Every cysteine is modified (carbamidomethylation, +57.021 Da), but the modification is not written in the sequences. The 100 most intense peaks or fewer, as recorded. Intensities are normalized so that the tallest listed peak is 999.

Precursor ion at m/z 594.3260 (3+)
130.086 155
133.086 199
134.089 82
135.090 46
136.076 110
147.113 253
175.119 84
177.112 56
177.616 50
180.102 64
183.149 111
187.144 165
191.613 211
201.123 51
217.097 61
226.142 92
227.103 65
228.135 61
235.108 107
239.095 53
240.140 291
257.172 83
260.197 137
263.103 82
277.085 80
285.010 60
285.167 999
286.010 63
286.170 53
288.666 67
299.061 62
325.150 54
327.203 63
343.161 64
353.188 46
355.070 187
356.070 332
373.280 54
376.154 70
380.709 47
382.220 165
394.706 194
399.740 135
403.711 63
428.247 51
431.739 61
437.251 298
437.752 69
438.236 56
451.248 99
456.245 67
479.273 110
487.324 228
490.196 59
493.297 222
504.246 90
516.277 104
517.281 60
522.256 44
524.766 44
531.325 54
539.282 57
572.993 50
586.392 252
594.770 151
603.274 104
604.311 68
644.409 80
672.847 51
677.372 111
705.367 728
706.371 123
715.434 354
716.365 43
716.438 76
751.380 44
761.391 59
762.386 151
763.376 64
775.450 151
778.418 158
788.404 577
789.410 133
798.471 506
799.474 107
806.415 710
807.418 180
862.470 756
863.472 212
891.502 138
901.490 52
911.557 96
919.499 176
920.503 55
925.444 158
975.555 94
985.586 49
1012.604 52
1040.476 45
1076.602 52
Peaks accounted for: 147.113 = y1+ | 260.197 = y2+ | 373.280 = y3+ | 187.144 = y3++ | 487.324 = y4+ | 586.392 = y5+ | 715.434 = y6+ | 862.470 = y7+ | 431.739 = y7++ | 975.555 = y8+ | 1076.602 = y9+ | 285.167 = b2+ | 382.220 = b3+ | 191.613 = b3++ | 479.273 = b4+ | 240.140 = b4++ | 288.666 = b5++ | 705.367 = b6+ | 353.188 = b6++ | 806.415 = b7+ | 403.711 = b7++ | 919.499 = b8+ | 761.391 = b13++ | 130.086 = y1-NH3+ | 798.471 = y7-CH4SO+ | 399.740 = y7-CH4SO++ | 911.557 = y8-CH4SO+ | 1012.604 = y9-CH4SO+ | 788.404 = b7-H2O+ | 394.706 = b7-H2O++ | 901.490 = b8-H2O+ | 451.248 = b8-H2O++ | 524.766 = b9-H2O++ | 257.172 = a2+ | 677.372 = a6+ | 778.418 = a7+ | 891.502 = a8+ | 572.993 = precursor-CH4SO+++ | 227.103 = int PE | 228.135 = int NL | 277.085 = int M[+15.9949]E | 325.150 = int EVN-H2O | 327.203 = int VNL | 343.161 = int EVN | 376.154 = int M[+15.9949]EV | 456.245 = int EVNL | 490.196 = int M[+15.9949]EVN | 522.256 = int PPPET | 286.170 = b2+ M+1 | 706.371 = b6+ M+1 | 716.438 = y6+ M+1 | 789.410 = b7-H2O+ M+1 | 799.474 = y7-CH4SO+ M+1 | 807.418 = b7+ M+1 | 863.472 = y7+ M+1 | 920.503 = b8+ M+1
Ranking:
  RQPPPETIM[+15.9949]EVNLLK (prob. 0.99)
Monoisotopic mass: 1779.9553 Da | Precursor error: +0.5 ppm | Cleavages seen: 13 of 14 | From protein: Disks large homolog 3 (Dlg3, P70175) | Residues the ladder does not order: R1-Q2
Probable co-eluting peptide: SDPIMLLKDR (2+, m/z 594.33): 175.119 = y1+ | 531.325 = y4+ | 644.409 = y5+ | 775.450 = y6+ | 985.586 = y8+

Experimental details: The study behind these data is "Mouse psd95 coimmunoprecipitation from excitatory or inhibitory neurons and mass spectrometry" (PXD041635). Species of origin: Mus musculus. The study identifies PSD95-associated proteins in excitatory versus inhibitory neurons of mouse brain. A Cre-dependent PSD95-GFP knock-in was expressed in CaMKII-positive excitatory or vGAT-positive inhibitory neurons, and PSD95 complexes were pulled down with a GFP nanobody for proteomic analysis. Sample details: genotype: PSD95-GFP knock-in, Cre in vGAT inhibitory neurons; neuron type: inhibitory; extract: GFP nanobody pull-down of PSD95 complexes. Cleavage enzyme: trypsin. Run on LTQ, fragmented with HCD.